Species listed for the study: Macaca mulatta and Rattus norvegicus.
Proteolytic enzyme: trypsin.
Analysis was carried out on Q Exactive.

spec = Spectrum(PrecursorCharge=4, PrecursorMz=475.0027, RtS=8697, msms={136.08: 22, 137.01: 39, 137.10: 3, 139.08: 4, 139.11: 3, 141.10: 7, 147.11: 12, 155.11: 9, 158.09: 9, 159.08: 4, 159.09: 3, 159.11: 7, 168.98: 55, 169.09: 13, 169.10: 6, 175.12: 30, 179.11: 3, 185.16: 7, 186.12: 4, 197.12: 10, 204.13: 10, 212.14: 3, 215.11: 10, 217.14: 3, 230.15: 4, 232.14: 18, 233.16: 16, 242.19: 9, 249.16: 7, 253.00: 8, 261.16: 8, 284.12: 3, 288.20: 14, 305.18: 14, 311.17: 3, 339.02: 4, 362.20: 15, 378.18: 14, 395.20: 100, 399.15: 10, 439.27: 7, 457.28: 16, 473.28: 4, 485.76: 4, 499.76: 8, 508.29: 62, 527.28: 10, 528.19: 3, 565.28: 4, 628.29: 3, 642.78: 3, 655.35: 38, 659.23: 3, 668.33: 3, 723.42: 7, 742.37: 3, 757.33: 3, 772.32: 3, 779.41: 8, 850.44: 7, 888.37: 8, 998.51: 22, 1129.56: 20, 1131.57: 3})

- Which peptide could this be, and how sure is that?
  LKTKPADDEMLFIYGR (0.99)

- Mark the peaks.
  y3+	395.20
y4+	508.29
y5+	655.35
y1+	175.12
imm Y	136.08
b9+	998.51
b10+	1129.56
y2+	232.14
internal LF-CO	233.16
y3-NH3+	378.18
internal PADD	399.15
y2-NH3+	215.11
y1-NH3+	158.09
b2+	242.19
internal LF	261.16
b9++	499.76
internal PA-CO	141.10
internal PA	169.10
b10++	565.28
internal KT	230.15
internal PADDE	528.19
internal KT-H2O	212.14
internal PAD	284.12
internal PADDEM	659.23